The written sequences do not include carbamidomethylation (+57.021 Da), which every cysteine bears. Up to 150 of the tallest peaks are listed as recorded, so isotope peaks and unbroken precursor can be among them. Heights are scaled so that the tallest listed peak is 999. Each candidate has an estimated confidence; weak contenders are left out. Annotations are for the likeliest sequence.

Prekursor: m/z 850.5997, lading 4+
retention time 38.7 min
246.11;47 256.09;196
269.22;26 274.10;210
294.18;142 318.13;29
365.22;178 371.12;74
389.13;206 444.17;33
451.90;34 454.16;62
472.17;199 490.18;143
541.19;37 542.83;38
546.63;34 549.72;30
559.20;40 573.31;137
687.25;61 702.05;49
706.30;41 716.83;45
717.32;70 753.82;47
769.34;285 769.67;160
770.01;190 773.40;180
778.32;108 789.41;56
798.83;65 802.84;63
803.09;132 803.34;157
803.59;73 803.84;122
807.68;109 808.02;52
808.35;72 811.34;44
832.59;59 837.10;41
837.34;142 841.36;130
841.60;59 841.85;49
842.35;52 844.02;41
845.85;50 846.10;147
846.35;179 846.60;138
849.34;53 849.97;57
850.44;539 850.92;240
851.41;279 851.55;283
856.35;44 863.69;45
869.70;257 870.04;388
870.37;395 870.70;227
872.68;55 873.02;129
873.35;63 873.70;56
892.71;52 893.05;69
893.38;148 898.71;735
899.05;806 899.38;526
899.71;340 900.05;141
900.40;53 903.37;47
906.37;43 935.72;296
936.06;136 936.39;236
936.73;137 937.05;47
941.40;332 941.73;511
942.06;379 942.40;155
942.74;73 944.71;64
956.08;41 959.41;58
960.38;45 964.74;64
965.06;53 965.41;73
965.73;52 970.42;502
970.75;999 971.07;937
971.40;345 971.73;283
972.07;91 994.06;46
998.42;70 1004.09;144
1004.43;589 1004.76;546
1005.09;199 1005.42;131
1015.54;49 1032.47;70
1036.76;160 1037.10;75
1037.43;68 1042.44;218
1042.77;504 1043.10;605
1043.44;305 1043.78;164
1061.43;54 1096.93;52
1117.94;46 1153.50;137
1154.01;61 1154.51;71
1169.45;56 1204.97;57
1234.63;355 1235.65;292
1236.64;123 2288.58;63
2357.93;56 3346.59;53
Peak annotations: y2 +FK 294.18 | y3 +A 365.22 | y5 +AH 573.31 | y7 +AE 773.40 | y10 +SGD 1032.47 | y13^2 +RED 716.83 | y20^2 1153.50 | y20^3 769.34 | y21^3 +D 807.68 | y23^3 +GE 869.70 | y24^3 +S 898.71 | y25^3 +Q 941.40 | y27^3 +TS 1004.09 | y28^3 +D 1042.44 | b3 +DGT 274.10 | b4 +D 389.13 | b5 +T 490.18 | b3-H2O 256.09 | b4-H2O 371.12 | b5-H2O 472.17 | b6-H2O 559.20 | b7-H2O 687.25 | b20-NH3^2 1117.94 | a3 246.11 | prec-H2O^4 845.85 | prec-NH3^4 846.10 | y20^3 isotope 769.67 | y20^3 2nd isotope 770.01 | prec-NH3^4 isotope 846.35 | prec-NH3^4 2nd isotope 846.60 | y23^3 isotope 870.04 | y23^3 2nd isotope 870.37 | y23^3 3rd isotope 870.70 | y24^3 isotope 899.05 | y24^3 2nd isotope 899.38 | y24^3 3rd isotope 899.71 | y25^3 isotope 941.73 | y25^3 2nd isotope 942.06 | y25^3 3rd isotope 942.40 | y27^3 isotope 1004.43 | y27^3 2nd isotope 1004.76 | y27^3 3rd isotope 1005.09 | y28^3 isotope 1042.77 | y28^3 2nd isotope 1043.10 | y28^3 3rd isotope 1043.44
Peptide candidates:
1. DGTDTSQSGEDGGCWQREREDSGDAEAHAFK selected as M+1 60%
2. DGTDTSQ(+0.98)SGEDGGCWQREREDSGDAEAHAFK 20%
3. DGTDTSQSGEDGGCWQ(+0.98)REREDSGDAEAHAFK 10%
Neutral mass: 3398.370 Da (M+1 peak)

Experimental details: The sample derives from Homo sapiens. The proteins underwent trypsin digestion. Peptides were fragmented with HCD.